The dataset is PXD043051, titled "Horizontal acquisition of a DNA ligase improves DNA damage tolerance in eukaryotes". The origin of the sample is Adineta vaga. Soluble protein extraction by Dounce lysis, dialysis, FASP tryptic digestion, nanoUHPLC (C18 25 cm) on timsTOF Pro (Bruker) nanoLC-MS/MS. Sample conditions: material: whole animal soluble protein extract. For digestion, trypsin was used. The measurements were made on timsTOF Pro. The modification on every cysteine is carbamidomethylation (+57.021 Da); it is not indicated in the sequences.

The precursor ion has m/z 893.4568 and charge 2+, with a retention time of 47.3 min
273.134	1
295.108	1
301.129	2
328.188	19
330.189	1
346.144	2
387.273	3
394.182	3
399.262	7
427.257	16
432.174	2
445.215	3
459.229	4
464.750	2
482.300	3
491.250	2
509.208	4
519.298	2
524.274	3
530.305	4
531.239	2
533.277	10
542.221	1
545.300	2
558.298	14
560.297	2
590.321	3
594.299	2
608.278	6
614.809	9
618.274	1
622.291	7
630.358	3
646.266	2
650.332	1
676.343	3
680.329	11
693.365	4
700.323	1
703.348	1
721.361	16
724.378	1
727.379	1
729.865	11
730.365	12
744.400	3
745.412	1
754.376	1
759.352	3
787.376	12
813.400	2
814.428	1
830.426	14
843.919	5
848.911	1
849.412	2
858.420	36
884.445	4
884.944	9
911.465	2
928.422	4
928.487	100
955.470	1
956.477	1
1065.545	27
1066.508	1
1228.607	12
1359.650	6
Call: VIDVMYHPSNNELVR (99%)
Chemical formula: C78H124N22O24S; Monoisotopic mass: 1784.8880 Da; Intensity explained: 87%; Bonds covered: 11 of 14; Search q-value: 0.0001
Fragment assignments:
* 928.487 = y8
* 858.420 = b7
* 1065.545 = y9
* 328.188 = b3
* 427.257 = b4
* 721.361 = b6
* 830.426 = a7
* 558.298 = b5
* 1228.607 = y10
* 787.376 = y13^2+
* 730.365 = y12^2+ isotope
* 680.329 = y11^2+
* 729.865 = y12^2+
* 533.277 = y9^2+
* 614.809 = y10^2+
* 884.944 = precursor-NH3^2+
* 399.262 = a4
* 1359.650 = y11
* 843.919 = y14^2+
* 509.208 = int(DVMY)
* 459.229 = int(IDVM)
* 693.365 = a6
* 530.305 = a5
* 884.445 = precursor-H2O^2+
* 387.273 = y3
* 630.358 = y5
* 744.400 = y6
* 524.274 = y9-H2O^2+
* 394.182 = int(VMY)
* 911.465 = y8-NH3
* 346.144 = int(DVM)
* 301.129 = int(YH)
* 432.174 = int(MYH)
* 531.239 = int(VMYH)
* 464.750 = y8^2+
* 727.379 = y6-NH3
* 700.323 = b12^2+
* 542.221 = int(PSNNE)
* 273.134 = int(YH-CO)
* 956.477 = b8 isotope
* 703.348 = b6-H2O
* 955.470 = b8